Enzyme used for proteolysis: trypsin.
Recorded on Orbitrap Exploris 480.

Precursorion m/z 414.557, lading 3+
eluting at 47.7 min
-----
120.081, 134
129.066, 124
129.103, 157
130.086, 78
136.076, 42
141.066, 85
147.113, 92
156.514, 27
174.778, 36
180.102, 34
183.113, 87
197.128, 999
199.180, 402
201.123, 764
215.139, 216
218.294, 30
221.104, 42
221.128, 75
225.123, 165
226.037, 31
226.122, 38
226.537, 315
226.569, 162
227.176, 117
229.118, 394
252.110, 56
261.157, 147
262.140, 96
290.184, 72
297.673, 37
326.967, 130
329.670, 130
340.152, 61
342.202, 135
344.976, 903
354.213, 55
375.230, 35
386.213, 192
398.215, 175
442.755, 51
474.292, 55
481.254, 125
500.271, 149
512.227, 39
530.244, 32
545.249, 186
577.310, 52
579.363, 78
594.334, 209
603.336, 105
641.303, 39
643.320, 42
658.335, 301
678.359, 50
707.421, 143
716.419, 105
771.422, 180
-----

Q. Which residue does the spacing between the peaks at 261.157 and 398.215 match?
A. Delta = 137.058; match: histidine (H) (residue mass 137.059).

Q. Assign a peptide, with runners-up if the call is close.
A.
1. ELDLLLM(+15.99)HNK (confident, 99%)

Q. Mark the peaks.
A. y1-H2O+ (129.103), y1-NH3+ (130.086), y1+ (147.113), a2+ (215.139), b2-H2O+ (225.123), y2+ (261.157), y5-CH4SO++ (297.673), y5++ (329.670), b3-H2O+ (340.152), internal LDL (342.202), y6-CH4SO++ (354.213), y6++ (386.213), y3+ (398.215), y7++ (442.755), y4-CH4SO+ (481.254), y8++ (500.271), internal LM(+15.99)HN (512.227), y4+ (545.249), y5-CH4SO+ (594.334), y5-NH3+ (641.303), y5+ (658.335), y6-CH4SO+ (707.421), y6+ (771.422)